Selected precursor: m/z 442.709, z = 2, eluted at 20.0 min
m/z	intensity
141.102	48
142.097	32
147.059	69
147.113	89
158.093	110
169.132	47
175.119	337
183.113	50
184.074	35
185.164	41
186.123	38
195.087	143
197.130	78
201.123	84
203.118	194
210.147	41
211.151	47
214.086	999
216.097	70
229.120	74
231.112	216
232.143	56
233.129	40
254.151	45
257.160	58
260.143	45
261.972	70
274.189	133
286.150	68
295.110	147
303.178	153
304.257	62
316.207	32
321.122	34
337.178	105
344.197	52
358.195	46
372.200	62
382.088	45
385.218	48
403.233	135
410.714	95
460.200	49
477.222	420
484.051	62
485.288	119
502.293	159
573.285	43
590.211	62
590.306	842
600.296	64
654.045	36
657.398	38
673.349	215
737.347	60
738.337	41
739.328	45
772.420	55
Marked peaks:
  590.306 y5
  477.222 y4
  175.119 y1
  231.112 b2-CH4SO
  673.349 y6-CH4SO
  303.178 y3
  295.110 b2
  158.093 y1-NH3
  286.150 y3-NH3
  737.347 y6
  232.143 y2
  344.197 b3-CH4SO
  460.200 y4-NH3
  573.285 y5-NH3
Top hit: FM[Oxidation]LC[Propionamide]AGR
Certainty: very likely
Matched intensity: 41%
Backbone bonds with an ion: 6 of 6
Order not fixed by the main ion series: none

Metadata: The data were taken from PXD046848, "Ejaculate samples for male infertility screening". The sample material stems from Homo sapiens. Conditions of this sample: material: whole ejaculate; clinical group: healthy normozoospermic fertile. The digesting enzyme was trypsin. Recorded on Q Exactive HF.